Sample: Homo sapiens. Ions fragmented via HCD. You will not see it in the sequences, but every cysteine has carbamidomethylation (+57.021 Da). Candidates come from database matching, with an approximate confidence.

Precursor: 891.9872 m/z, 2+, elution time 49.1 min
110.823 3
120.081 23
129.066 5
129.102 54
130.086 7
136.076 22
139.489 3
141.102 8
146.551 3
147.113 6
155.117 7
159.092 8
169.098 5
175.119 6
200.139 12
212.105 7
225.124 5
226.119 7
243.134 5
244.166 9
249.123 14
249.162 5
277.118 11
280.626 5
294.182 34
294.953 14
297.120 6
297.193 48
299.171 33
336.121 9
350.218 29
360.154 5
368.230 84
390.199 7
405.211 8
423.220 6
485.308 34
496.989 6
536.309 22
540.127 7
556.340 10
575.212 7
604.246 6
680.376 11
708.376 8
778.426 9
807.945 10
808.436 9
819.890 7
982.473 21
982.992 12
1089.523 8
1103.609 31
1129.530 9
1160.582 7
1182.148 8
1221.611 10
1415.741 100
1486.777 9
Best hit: PAKAPNTPDILEIEFK
Confidence: 0.99
Lower-ranked matches: n/a
Monoisotopic mass: 1781.9564 Da; Precursor error: +2.0 ppm; Bond coverage: 9 of 15
Peak annotations:
mz,ion
120.081,imm(F)
129.102,y1-H2O
130.086,y1-NH3
141.102,a2
147.113,y1
169.098,b2
200.139,int. AK
212.105,int. PN
225.124,int. LE-H2O
243.134,int. LE
249.123,int. EF-CO
277.118,int. EF
294.182,y2
297.193,b3
350.218,b4-H2O
368.230,b4
405.211,y3-H2O
423.220,y3
536.309,y4
680.376,b7
708.376,y12^2
778.426,y6
807.945,y14^2
1103.609,y9
1415.741,y12
1486.777,y13